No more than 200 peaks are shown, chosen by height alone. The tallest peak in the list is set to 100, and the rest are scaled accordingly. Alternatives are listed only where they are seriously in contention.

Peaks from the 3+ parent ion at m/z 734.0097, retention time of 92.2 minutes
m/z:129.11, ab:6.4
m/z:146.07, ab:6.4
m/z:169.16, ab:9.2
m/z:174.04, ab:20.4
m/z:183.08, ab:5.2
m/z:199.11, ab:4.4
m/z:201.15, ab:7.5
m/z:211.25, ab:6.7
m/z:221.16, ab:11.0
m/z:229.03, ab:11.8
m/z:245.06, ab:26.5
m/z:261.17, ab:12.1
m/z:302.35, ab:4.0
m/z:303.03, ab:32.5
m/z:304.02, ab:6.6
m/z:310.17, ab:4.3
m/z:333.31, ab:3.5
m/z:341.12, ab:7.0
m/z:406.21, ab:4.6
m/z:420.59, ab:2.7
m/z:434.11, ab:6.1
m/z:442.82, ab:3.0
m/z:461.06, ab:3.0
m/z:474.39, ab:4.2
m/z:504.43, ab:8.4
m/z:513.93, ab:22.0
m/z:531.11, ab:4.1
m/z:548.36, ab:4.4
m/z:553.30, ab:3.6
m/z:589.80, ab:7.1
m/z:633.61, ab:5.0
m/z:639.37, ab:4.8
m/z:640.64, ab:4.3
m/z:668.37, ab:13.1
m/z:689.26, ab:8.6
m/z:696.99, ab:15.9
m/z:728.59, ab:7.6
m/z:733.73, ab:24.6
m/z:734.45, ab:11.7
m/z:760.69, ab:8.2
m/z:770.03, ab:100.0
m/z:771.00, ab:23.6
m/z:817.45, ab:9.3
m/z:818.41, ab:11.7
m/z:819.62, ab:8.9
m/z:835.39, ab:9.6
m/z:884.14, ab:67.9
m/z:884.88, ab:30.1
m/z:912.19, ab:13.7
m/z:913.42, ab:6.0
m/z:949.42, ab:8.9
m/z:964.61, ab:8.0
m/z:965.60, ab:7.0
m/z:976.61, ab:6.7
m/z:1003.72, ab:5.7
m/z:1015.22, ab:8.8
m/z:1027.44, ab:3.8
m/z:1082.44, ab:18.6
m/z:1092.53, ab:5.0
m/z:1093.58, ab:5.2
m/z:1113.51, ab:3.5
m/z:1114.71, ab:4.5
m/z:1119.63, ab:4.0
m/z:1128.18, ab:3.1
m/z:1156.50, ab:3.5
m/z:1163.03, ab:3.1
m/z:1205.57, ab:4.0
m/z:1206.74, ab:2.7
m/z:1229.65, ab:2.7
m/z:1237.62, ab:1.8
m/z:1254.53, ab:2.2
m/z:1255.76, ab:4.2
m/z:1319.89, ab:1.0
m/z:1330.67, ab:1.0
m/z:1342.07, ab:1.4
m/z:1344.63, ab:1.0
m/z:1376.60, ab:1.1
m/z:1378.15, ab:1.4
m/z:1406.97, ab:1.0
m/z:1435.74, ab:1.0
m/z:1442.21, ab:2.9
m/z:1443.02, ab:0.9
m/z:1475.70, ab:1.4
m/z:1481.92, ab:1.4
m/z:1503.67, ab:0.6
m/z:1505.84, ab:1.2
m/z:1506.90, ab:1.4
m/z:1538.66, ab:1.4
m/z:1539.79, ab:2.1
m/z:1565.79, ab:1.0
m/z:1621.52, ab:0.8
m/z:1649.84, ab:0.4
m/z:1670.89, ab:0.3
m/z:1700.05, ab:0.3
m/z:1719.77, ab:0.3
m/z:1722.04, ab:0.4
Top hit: (ac)-MEMPMPPDDQELRNVIDK [99%]
PTMs: acetylation on the N-terminus | Formula: C92H150N24O32S3 | Error: +2.8 ppm | Intensity explained: 43% | Backbone bonds with an ion: 10 of 17 | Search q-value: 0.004 | Protein match: Calcium homeostasis endoplasmic reticulum protein (Cherp, Q8CGZ0) | Location: 1-18 | Stretches of unproven order: Q10-N14, V15-D17
Fragment matches: y4 (474.39) | y9 (1114.71) | y10 (1229.65) | y11 (1344.63) | y13²⁺ (770.03) | y13³⁺ (513.93) | y14²⁺ (835.39) | y15²⁺ (884.14) | y15³⁺ (589.80) | y16²⁺ (949.42) | b1 (174.04) | b2 (303.03) | b3 (434.11) | b4 (531.11) | b17²⁺ (1027.44) | y1-H2O (129.11) | y2-NH3 (245.06) | a1 (146.07) | a3 (406.21)

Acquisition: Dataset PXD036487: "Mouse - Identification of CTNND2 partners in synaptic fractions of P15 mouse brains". Source species: Mus musculus. Sample details: strain: Swiss; material: brain synaptic membrane fraction; time: postnatal day 15. Proteins were proteolysed with trypsin. MS2 spectra: HCD, acquired on Orbitrap Fusion. Fragment masses are of low resolution, good to about 0.5 m/z.